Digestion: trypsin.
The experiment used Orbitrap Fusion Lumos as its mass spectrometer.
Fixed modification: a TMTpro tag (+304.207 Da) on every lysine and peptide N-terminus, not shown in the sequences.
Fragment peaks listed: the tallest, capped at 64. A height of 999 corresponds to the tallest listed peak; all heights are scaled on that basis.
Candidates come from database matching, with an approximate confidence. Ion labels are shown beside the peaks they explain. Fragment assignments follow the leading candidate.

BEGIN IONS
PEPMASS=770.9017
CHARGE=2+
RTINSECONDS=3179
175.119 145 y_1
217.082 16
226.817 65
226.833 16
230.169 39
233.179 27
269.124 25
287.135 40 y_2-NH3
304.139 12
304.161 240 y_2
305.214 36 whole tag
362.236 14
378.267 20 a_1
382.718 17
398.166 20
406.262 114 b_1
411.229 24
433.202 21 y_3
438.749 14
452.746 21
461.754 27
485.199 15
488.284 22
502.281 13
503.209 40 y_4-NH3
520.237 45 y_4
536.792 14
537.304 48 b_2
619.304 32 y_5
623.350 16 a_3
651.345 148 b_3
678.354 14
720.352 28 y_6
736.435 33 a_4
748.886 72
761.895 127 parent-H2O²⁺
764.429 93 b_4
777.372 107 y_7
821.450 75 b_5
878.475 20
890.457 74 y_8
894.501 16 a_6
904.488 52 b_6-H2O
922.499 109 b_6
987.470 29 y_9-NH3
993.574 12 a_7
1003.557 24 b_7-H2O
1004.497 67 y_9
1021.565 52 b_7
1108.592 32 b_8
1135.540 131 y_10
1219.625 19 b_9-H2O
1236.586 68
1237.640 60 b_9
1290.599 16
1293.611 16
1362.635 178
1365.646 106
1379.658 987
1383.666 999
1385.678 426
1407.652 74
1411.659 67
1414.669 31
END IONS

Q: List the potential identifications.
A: TMNLGTVSEER (0.99)

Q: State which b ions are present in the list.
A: b1, b2, b3, b4, b5, b6, b7, b8 and b9.